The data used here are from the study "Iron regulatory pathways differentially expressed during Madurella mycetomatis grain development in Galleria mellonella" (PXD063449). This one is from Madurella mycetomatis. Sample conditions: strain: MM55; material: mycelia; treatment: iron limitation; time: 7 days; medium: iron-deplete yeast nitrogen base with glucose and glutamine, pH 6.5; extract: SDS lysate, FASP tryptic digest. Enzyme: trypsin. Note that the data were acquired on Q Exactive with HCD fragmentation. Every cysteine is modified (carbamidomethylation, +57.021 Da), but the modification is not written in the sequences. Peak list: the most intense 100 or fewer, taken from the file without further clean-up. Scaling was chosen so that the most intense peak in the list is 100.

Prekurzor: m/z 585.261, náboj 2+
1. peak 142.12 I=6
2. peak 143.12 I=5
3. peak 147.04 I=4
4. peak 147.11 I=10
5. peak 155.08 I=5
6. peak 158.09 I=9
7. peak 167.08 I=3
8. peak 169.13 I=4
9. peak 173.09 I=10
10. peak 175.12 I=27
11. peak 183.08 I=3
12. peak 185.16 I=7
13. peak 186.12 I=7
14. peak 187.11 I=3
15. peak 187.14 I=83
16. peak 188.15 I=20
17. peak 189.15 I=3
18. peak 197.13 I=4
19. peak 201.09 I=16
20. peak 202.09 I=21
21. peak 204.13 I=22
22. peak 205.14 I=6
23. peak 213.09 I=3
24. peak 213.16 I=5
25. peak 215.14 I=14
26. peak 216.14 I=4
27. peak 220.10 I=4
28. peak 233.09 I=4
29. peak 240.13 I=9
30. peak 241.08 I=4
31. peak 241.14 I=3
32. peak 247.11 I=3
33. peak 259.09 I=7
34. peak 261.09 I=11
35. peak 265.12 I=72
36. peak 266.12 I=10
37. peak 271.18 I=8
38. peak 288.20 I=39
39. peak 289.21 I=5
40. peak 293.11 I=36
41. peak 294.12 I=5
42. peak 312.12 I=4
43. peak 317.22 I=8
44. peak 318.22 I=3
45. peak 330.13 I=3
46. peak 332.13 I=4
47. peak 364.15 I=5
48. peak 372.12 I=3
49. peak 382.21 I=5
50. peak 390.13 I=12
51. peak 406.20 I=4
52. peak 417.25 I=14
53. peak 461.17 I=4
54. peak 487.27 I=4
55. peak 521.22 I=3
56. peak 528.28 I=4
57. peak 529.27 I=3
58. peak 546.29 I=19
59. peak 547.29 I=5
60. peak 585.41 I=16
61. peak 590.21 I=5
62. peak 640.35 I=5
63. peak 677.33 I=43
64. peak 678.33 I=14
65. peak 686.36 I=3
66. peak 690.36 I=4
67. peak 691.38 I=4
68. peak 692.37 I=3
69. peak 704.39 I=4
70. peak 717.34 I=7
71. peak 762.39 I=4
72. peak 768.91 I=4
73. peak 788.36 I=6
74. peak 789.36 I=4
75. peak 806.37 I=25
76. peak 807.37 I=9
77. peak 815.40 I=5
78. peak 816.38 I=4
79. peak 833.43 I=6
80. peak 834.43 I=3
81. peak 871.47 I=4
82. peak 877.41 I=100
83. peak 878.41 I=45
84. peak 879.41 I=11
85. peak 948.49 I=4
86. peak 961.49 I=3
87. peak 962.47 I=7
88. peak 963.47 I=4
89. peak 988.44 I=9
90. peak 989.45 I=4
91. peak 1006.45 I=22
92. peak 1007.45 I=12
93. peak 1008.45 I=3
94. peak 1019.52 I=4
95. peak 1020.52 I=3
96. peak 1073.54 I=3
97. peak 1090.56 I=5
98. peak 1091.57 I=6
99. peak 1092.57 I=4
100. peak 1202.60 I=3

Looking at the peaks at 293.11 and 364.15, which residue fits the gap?
The residue matching the gap of 71.04 is alanine (A), residue mass 71.04.

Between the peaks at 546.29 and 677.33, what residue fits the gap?
The difference is 131.04, which corresponds to methionine (M), residue mass 131.04.

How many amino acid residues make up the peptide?
The peptide has 9 residues.

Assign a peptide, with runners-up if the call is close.
1. YEAEMEEIR	99%

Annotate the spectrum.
[(158.09, "y1-NH3+"), (173.09, "int EA-CO"), (175.12, "y1+"), (183.08, "int EA-H2O"), (201.09, "int EA"), (233.09, "int EM-CO"), (241.08, "int EE-H2O"), (259.09, "int EE"), (261.09, "int EM"), (265.12, "a2+"), (266.12, "a2+ isotope"), (271.18, "y2-NH3+"), (288.20, "y2+"), (289.21, "y2+ isotope"), (293.11, "b2+"), (294.12, "b2+ isotope"), (312.12, "int EAE-H2O"), (330.13, "int EAE"), (332.13, "int AEM"), (364.15, "b3+"), (372.12, "int EME-H2O"), (390.13, "int EME"), (417.25, "y3+"), (461.17, "int EAEM"), (528.28, "y4-H2O+"), (546.29, "y4+"), (547.29, "y4+ isotope"), (677.33, "y5+"), (678.33, "y5+ isotope"), (788.36, "y6-H2O+"), (789.36, "y6-H2O+ isotope"), (806.37, "y6+"), (807.37, "y6+ isotope"), (877.41, "y7+"), (878.41, "y7+ isotope"), (879.41, "y7+ 2nd isotope"), (988.44, "y8-H2O+"), (989.45, "y8-H2O+ isotope"), (1006.45, "y8+"), (1007.45, "y8+ isotope"), (1008.45, "y8+ 2nd isotope")]